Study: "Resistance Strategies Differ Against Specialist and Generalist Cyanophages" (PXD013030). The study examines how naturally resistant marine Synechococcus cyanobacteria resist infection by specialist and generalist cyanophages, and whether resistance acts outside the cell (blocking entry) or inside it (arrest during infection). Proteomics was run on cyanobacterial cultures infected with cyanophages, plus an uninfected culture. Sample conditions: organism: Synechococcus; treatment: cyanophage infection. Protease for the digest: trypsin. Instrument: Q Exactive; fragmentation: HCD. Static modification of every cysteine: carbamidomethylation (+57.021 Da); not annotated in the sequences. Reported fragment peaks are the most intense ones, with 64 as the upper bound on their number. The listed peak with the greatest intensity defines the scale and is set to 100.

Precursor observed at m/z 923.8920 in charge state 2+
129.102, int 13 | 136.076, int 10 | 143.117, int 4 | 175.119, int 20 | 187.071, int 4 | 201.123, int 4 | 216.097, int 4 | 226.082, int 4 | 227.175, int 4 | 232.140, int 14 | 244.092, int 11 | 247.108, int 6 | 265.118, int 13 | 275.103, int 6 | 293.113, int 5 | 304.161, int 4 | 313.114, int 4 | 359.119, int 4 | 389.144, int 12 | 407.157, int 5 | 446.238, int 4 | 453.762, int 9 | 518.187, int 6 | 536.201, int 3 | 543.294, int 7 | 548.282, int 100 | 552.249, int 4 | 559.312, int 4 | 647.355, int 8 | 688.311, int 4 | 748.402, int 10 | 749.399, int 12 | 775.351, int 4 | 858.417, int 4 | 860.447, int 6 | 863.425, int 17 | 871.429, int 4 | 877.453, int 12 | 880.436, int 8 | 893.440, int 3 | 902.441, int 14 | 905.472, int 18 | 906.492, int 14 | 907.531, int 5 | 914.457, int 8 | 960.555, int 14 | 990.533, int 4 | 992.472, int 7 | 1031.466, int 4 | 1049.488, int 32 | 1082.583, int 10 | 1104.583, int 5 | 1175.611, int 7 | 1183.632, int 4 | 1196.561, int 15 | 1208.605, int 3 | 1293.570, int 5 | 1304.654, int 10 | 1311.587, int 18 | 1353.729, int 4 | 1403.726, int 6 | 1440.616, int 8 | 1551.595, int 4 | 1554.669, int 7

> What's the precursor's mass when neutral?
First m/z − 1.00728, then × 2: 1845.769 Da.

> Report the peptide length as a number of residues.
Residues: 15.

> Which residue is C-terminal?
Arginine, i.e. R.

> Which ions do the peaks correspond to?
136.076 Imm-Y
175.119 y1
187.071 int GE
201.123 int TV
216.097 int NE-CO
226.082 int NE-H2O
244.092 int NE
265.118 a2
275.103 b2-H2O
293.113 b2
304.161 y2
359.119 int NES(+27.99)
389.144 b3-H2O
407.157 b3
518.187 b4-H2O
536.201 b4
548.282 y4
647.355 y5
748.402 y6
863.425 y7
992.472 y8
1031.466 y9-H2O
1049.488 y9
1196.561 y10
1293.570 y11-H2O
1311.587 y11
1440.616 y12
1554.669 y13

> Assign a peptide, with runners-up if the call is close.
EYNES(+27.99)FGEDTVPFER, probability 0.90

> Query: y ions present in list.
y1, y2, y4, y5, y6, y7, y8, y9, y10, y11, y12 and y13.